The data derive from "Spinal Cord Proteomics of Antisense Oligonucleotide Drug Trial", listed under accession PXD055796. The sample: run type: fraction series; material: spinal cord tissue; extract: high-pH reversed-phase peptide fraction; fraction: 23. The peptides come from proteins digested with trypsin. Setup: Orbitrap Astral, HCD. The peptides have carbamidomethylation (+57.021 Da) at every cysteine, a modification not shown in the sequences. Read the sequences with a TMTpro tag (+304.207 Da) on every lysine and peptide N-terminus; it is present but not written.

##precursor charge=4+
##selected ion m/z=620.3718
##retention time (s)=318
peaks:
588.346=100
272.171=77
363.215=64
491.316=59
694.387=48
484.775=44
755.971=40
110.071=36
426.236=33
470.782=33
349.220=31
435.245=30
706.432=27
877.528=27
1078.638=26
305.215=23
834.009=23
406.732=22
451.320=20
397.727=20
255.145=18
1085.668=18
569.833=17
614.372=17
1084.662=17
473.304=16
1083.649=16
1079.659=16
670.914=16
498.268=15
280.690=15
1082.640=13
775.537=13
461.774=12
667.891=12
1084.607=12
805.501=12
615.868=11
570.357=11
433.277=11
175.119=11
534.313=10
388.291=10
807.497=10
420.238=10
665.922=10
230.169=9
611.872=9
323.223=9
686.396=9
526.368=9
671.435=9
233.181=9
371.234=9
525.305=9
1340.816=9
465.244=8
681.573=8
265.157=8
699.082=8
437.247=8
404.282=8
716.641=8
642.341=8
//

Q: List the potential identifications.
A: VSPHSGVVALTKPVPEPR [0.99]

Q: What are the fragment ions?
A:
m/z 175.119: y1
m/z 272.171: y2
m/z 498.268: y4
m/z 694.387: y6
m/z 614.372: y8²⁺
m/z 1340.816: y9
m/z 670.914: y9²⁺
m/z 706.432: y10²⁺
m/z 755.971: y11²⁺
m/z 805.501: y12²⁺
m/z 834.009: y13²⁺
m/z 877.528: y14²⁺
m/z 404.282: b1
m/z 491.316: b2
m/z 363.215: b4²⁺
m/z 406.732: b5²⁺
m/z 435.245: b6²⁺
m/z 484.775: b7²⁺
m/z 534.313: b8²⁺
m/z 569.833: b9²⁺
m/z 255.145: y2-NH3
m/z 473.304: b2-H2O
m/z 570.357: b3-H2O
m/z 397.727: b5-H2O²⁺
m/z 426.236: b6-H2O²⁺
m/z 525.305: b8-H2O²⁺
m/z 667.891: b11-H2O²⁺
m/z 615.868: p-H2O⁴⁺
m/z 110.071: imm(H)
m/z 305.215: whole tag

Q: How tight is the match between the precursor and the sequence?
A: m/z (calc) = 620.3727; error = -1.4 ppm.

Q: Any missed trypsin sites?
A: Missed sites: 0.

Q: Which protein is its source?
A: Isoform C of Fibulin-1 (FBLN1, P23142-4), residues 635 to 652.

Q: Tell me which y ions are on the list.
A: y1, y2, y4, y6, y8, y9, y10, y11, y12, y13 and y14.